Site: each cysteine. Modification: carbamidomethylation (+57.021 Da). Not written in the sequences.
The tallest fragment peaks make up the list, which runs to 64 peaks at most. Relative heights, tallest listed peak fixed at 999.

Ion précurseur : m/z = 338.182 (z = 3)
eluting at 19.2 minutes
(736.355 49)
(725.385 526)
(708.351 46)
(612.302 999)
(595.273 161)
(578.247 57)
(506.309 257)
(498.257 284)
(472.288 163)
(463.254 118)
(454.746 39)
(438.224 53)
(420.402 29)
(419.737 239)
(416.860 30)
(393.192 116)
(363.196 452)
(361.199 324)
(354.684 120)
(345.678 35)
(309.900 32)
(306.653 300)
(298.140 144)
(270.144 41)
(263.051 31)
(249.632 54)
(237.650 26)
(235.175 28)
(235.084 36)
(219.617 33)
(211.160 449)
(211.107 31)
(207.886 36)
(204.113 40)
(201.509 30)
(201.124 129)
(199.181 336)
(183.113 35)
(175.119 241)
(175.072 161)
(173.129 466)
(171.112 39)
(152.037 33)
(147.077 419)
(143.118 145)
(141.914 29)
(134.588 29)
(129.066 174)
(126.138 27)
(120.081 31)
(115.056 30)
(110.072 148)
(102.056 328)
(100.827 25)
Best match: SSLINHWR, 99%
Mods: none | Explained intensity: 66% | Cleavages seen: 7 of 7 | Source protein: Zinc finger protein 773 (ZNF773, Q6PK81) | Observed mass: 1011.524 Da | Order not shown by the fragments: none
Identified fragments:
612.302: y4
725.385: y5
173.129: SL-CO internal
363.196: y5++
147.077: a2
361.199: y2
306.653: y4++
498.257: y3
175.119: y1
419.737: y6++
595.273: y4-NH3
175.072: b2
110.072: immonium H
298.140: y4-NH3++
201.124: SL internal
354.684: y5-NH3++
463.254: y7++
249.632: y3++
270.144: b3-H2O
454.746: y7-NH3++
183.113: SL-H2O internal

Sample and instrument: Organism(s): Homo sapiens. Experimental condition: strain: U2OS; material: cells; method: Q Exactive HF; fraction: F6. Digest: trypsin. Fragmentation | HCD.